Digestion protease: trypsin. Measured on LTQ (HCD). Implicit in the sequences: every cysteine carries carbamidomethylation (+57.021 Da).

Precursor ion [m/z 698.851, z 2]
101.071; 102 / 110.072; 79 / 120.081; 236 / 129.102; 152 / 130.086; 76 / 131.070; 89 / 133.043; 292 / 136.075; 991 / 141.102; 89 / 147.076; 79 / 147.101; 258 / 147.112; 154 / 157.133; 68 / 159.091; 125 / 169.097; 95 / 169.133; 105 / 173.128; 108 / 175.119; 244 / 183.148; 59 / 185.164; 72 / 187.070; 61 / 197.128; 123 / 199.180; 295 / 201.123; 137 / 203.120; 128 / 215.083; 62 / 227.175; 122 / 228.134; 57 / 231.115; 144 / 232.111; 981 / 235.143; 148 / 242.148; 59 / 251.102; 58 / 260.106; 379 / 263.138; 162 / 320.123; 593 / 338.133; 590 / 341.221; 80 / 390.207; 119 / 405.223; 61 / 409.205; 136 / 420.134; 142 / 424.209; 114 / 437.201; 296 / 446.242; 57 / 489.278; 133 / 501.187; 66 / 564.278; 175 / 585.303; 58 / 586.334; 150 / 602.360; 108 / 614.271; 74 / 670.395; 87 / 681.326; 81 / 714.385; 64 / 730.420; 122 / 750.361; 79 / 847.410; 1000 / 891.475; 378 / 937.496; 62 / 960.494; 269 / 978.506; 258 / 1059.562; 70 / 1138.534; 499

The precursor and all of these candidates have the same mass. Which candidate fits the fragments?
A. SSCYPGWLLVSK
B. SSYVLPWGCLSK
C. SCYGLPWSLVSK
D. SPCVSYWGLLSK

B fits best. Matched b and y ions per candidate: 1 for A, 9 for B, 1 for C and 1 for D.

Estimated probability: 99%
Peak labels:
  847.410 y7
  136.075 immonium Y
  320.123 b3-H2O
  338.133 b3
  437.201 b4
  133.043 immonium C(cam)
  960.494 y8
  564.278 y5
  147.112 y1
  129.102 y1-H2O
  409.205 a4
  159.091 immonium W
  424.209 y7(2+)
  147.076 a2
  750.361 y6
  130.086 y1-NH3
  614.271 int PWGCL
  1059.562 y9
  501.187 int PWGC